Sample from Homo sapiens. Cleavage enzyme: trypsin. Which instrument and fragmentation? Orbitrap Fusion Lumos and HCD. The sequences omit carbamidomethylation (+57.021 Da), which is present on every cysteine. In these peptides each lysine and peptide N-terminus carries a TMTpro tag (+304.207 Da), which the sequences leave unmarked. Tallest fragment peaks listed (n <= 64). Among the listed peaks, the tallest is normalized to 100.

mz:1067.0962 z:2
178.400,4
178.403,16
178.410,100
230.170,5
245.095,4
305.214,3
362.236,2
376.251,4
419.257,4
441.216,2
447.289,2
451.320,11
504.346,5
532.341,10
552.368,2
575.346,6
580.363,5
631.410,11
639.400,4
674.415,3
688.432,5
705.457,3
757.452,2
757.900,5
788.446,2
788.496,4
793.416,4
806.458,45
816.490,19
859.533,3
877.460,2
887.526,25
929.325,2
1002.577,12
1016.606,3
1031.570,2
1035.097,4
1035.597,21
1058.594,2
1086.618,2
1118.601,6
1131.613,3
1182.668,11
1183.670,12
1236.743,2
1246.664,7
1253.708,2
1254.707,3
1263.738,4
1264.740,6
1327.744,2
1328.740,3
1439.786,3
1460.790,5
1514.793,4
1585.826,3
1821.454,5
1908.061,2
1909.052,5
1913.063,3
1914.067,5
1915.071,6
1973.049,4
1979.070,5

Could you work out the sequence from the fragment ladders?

The neutral mass is 2132.178 Da for the 2+ precursor at m/z 1067.0962.

Here is the y series, read from the C-terminus and starting from water plus a proton (19.018):
y1 451.320: +432.302 = K(+304.21)
y2 580.363: +129.043 = E
y4 806.458: +226.095 = tentatively E + P, order unknown
y6 1002.577: +196.119 = tentatively P + V, order unknown
y8 1246.664: +244.087 = tentatively D + E, or M(+15.99) + P, order unknown
Last y ion to MH+: 886.52 = a gap of unknown composition

Stepping through the b ions from the N-terminus, beginning from a proton (1.007):
b1 362.236: +361.229 = G with the terminal +304.21
b2 419.257: +57.021 = G
b3 532.341: +113.084 = L/I
b4 631.410: +99.069 = V
b5 688.432: +57.022 = G
b6 816.490: +128.058 = Q
b7 887.526: +71.036 = A
b9 1131.613: +244.087 = tentatively D + E, or M(+15.99) + P, order unknown
b11 1327.744: +196.131 = tentatively P + V, order unknown

So far the sequence reads GGLVGQA[244.087 Da][196.131 Da][226.095 Da]EK, with masses in place of the unread parts. L is written for L/I.

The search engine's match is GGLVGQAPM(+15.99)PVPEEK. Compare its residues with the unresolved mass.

244.087: PM(+15.99), 244.088 by calculation
196.131: PV, 196.121 by calculation
226.095: PE, 226.095 by calculation
Its calculated mass is 2132.180 Da, and the precursor gives 2132.178.

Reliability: confident, 99%
Marked peaks: 305.214 tag ion | 362.236 b1 | 419.257 b2 | 441.216 int. PM(+15.99)PV | 451.320 y1 | 504.346 a3 | 532.341 b3 | 580.363 y2 | 631.410 b4 | 688.432 b5 | 788.446 y4-H2O | 788.496 a6 | 806.458 y4 | 816.490 b6 | 859.533 a7 | 887.526 b7 | 1002.577 y6 | 1035.097 precursor-CH4SO²⁺ | 1131.613 b9 | 1182.668 y8-CH4SO | 1183.670 y8-CH4SO+i | 1246.664 y8 | 1253.708 y9-CH4SO | 1254.707 y9-CH4SO+i | 1263.738 b11-CH4SO | 1264.740 b11-CH4SO+i | 1327.744 b11 | 1328.740 b11+i